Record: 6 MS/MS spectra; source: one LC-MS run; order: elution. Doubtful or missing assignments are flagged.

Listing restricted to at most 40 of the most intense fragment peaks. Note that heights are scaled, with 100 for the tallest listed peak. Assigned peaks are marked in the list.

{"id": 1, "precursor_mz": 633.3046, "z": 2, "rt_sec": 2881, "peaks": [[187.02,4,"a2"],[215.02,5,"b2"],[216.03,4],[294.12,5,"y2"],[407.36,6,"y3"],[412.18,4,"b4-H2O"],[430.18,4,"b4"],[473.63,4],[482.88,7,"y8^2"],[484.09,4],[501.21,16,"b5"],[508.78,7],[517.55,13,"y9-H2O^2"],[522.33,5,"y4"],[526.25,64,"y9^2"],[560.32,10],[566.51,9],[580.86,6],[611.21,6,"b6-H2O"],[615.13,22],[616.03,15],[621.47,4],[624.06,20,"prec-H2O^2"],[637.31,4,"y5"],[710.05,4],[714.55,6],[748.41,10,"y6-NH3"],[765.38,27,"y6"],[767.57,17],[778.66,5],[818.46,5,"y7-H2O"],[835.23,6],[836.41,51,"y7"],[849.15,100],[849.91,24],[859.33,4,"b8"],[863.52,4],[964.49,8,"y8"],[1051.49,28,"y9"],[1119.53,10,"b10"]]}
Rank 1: DVSQAQN[+0.9840]DLFK - 0.98
PTMs: deamidation on N7
Share of listed intensity explained: 55%
Residues the ladder does not order: D1-V2

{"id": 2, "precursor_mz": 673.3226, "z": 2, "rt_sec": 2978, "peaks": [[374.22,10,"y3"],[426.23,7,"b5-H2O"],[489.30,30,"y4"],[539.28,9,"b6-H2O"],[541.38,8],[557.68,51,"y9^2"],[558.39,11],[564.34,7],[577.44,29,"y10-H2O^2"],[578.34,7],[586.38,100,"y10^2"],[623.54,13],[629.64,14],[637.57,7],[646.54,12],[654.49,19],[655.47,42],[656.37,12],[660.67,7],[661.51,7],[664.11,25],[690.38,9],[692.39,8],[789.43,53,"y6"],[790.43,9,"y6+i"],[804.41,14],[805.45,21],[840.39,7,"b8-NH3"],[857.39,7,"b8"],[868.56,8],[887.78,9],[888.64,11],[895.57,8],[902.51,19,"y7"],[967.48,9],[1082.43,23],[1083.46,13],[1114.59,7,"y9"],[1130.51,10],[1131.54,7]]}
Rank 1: SSGPDLNWN[+0.9840]NLK - 0.85; or SSGPDLNWNN[+0.9840]LK - 0.10
PTMs: deamidation on N9
Share of listed intensity explained: 50%
Residues the ladder does not order: P4-D5, N7-W8, N10-K12

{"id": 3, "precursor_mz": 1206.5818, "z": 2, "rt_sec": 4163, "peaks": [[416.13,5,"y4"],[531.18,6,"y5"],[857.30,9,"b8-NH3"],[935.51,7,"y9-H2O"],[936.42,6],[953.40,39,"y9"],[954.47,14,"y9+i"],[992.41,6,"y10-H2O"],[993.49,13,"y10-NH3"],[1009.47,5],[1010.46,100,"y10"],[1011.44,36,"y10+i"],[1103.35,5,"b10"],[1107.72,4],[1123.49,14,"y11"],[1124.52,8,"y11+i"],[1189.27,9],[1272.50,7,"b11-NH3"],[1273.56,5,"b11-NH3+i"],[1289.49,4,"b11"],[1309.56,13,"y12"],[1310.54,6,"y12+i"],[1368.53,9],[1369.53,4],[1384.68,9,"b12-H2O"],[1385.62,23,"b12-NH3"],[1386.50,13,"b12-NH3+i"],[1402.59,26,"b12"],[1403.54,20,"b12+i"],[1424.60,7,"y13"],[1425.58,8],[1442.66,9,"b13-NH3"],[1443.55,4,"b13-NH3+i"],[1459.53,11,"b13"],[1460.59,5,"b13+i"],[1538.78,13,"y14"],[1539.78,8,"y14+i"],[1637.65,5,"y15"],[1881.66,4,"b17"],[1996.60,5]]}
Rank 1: NFVNGQDVNDWIGPPNNN[+0.9840]GVIK - 0.80; or something else - 0.20

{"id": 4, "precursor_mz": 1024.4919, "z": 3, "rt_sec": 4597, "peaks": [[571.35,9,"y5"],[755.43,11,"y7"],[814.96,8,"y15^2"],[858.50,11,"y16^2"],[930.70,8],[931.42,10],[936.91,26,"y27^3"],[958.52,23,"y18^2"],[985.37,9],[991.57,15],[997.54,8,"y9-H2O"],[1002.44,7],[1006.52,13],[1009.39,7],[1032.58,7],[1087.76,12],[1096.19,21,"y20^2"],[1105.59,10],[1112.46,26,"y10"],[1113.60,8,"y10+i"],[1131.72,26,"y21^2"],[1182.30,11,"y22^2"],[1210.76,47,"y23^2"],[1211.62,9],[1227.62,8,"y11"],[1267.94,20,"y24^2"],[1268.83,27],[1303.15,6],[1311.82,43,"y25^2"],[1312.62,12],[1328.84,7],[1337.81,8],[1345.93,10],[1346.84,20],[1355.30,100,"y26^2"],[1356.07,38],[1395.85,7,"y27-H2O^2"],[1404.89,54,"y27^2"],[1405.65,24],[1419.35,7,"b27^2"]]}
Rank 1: VYVSSDGTAQFSISNSAEDPFIAIHAESK with an M+1 precursor - 0.90
PTMs: none
Share of listed intensity explained: 65%
Residues the ladder does not order: V1-Y2, Q10-F11, S12-I13, N15-E18, P20-I22, A23-I24, H25-E27, S28-K29

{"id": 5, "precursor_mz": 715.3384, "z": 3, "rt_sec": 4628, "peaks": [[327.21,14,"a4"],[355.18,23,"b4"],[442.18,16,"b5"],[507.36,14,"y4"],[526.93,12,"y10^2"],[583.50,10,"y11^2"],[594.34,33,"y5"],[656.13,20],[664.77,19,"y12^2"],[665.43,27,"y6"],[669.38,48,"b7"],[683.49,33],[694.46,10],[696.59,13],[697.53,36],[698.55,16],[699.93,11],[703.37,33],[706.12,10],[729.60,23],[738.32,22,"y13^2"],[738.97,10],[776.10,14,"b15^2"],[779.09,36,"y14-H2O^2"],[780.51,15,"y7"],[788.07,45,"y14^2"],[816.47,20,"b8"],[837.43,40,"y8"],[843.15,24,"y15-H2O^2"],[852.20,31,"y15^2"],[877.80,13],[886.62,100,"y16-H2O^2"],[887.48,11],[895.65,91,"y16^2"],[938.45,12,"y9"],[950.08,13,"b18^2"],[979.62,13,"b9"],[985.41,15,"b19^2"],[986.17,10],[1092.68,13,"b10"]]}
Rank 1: TN[-17.0265]GVSQVFYLNTGDASNFAR - 0.65; or something else - 0.35

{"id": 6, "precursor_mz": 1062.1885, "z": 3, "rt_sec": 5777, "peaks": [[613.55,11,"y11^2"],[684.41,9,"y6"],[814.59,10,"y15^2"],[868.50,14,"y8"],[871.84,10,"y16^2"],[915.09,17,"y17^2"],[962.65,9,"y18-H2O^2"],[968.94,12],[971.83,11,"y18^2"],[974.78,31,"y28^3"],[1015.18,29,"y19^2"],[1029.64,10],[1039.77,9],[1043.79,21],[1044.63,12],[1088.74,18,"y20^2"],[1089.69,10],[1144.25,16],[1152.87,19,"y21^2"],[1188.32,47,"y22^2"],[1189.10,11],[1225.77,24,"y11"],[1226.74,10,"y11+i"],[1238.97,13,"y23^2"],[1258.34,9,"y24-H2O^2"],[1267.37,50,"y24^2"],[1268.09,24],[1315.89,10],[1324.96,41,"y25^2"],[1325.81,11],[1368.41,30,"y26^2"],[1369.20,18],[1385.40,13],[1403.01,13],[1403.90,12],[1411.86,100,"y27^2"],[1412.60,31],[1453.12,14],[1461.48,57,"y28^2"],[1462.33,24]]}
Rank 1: VYVSSDGTAQFSISNSAEDPFIAIHAESKL with an M+1 precursor - 0.98
PTMs: none
Share of listed intensity explained: 68%
Residues the ladder does not order: V1-Y2, S16-D19, P20-I22, A23-I24, H25-L30

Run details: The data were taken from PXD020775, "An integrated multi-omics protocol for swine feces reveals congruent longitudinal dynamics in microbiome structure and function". Derived from Sus scrofa domesticus. A multi-omics pipeline (16S rRNA gene sequencing, metaproteomics, metabolomics) was developed for deep-frozen swine feces to follow the healthy fecal microbiome of three mock-infected pigs over 30 days. This dataset holds the metaproteome of one fecal sample from day 30, separated on a gel lane cut into 10 slices. Experimental condition: strain: German landrace; material: feces; health: healthy; time: day 30; extract: TRIzol protein extract, in-gel tryptic digest; fraction: gel slice 05. The digest was prepared with trypsin. Instrument = LTQ Orbitrap Velos; fragmentation = CID. Fragment masses are of low resolution, good to about 0.5 m/z.